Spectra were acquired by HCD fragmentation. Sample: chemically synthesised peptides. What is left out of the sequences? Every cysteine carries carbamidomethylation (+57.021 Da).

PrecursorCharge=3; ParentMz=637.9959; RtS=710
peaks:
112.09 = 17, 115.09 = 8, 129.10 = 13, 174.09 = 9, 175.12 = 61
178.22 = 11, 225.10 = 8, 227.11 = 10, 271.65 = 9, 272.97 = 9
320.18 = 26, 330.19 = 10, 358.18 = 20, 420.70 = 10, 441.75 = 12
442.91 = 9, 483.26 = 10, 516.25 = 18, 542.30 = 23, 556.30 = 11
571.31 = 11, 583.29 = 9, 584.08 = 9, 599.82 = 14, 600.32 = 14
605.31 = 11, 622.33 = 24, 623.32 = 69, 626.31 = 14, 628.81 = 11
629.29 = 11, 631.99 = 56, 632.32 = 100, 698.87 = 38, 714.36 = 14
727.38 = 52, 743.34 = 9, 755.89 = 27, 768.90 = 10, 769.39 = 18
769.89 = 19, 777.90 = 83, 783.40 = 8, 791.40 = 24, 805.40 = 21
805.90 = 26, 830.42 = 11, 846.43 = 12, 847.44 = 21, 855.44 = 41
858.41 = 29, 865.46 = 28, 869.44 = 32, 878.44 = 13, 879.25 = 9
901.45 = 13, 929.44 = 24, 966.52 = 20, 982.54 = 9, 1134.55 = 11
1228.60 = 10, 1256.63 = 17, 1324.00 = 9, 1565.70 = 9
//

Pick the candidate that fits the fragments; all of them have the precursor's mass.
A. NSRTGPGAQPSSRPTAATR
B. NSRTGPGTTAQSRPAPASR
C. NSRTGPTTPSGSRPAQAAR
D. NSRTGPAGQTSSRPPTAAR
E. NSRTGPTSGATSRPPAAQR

Answer: E

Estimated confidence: 99%
Peak annotations: 632.32 (prec-NH3+++), 777.90 (y16++), 175.12 (y1), 631.99 (prec-H2O+++), 727.38 (y15++), 698.87 (y14++), 869.44 (b18++), 858.41 (b9), 865.46 (y8-NH3), 320.18 (y6++), 805.90 (b17++ 13C), 929.44 (b10), 622.33 (y6-NH3), 542.30 (y5), 805.40 (b17++), 847.44 (y17-NH3++), 358.18 (b3), 966.52 (y9-NH3), 769.89 (b16++), 769.39 (y16-NH3++), 516.25 (b5), 112.09 (immonium R-NH3), 714.36 (b7), 600.32 (y12++ 13C), 599.82 (y12++), 901.45 (a10), 441.75 (y8++), 830.42 (a9), 556.30 (y11++), 628.81 (b13-NH3++), 330.19 (a3), 420.70 (b9-H2O++), 768.90 (y16-H2O++), 271.65 (y5++), 174.09 (a2)